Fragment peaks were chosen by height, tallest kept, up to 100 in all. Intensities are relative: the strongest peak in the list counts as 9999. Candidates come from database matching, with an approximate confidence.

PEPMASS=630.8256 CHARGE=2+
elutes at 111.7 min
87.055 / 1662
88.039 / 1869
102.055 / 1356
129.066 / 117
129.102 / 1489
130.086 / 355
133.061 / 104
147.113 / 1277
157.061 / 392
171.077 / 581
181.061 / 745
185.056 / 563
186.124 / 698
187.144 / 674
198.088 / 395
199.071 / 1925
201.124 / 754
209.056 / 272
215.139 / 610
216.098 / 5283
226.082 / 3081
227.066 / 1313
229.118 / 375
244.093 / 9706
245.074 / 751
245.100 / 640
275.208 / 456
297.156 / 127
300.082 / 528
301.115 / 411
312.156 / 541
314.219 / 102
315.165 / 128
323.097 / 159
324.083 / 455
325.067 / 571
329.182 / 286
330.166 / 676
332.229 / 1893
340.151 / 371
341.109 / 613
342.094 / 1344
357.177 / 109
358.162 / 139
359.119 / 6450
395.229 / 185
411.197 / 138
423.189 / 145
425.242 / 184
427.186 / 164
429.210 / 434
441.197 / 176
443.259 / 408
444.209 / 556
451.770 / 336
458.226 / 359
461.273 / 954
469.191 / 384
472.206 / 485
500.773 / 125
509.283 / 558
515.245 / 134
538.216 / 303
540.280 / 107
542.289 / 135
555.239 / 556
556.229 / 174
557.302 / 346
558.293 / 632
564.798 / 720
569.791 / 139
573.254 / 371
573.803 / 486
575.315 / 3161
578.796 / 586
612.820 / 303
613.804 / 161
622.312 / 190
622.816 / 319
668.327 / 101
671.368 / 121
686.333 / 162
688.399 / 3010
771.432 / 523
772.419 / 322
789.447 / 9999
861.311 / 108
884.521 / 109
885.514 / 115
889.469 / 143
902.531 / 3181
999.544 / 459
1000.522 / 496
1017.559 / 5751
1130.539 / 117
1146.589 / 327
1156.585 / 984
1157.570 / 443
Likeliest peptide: NEDITINEGKK (very high)
Chemical formula: C52H89N15O21; Precursor mass error: +0.7 ppm; Protein: Urease subunit alpha (ureA, P14916); Residues: 115-125; Organism: Helicobacter pylori
Ions assigned:
87.055,a1
88.039,immonium D
102.055,immonium E
129.102,y1-H2O
130.086,y1-NH3
147.113,y1
186.124,int(GK)
187.144,int(IT-CO)
201.124,int(DI-CO)
215.139,int(IT)
216.098,a2
226.082,b2-H2O
227.066,b2-NH3
229.118,int(DI)
244.093,b2
275.208,y2
297.156,int(EGK-H2O)
301.115,int(NEG)
312.156,int(DIT-H2O)
314.219,y3-H2O
315.165,int(EGK)
329.182,int(TIN)
330.166,int(DIT)
332.229,y3
340.151,int(EDI-H2O)
341.109,b3-H2O
342.094,b3-NH3
357.177,int(INE)
358.162,int(EDI)
359.119,b3
395.229,y7++
429.210,int(NEGK)
443.259,y4-H2O
444.209,a4
451.770,y8++
458.226,int(TINE)
461.273,y4
472.206,b4
500.773,y9-NH3++
509.283,y9++
555.239,b5-H2O
556.229,b5-NH3
557.302,y5-H2O
558.293,y5-NH3
564.798,y10-H2O++
573.254,b5
573.803,y10++
575.315,y5
622.312,precursor-NH3++
668.327,b6-H2O
671.368,y6-NH3
686.333,b6
688.399,y6
771.432,y7-H2O
772.419,y7-NH3
789.447,y7
884.521,y8-H2O
885.514,y8-NH3
902.531,y8
999.544,y9-H2O
1000.522,y9-NH3
1017.559,y9

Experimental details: The sample: organism: Helicobacter pylori. Cleavage enzyme: trypsin.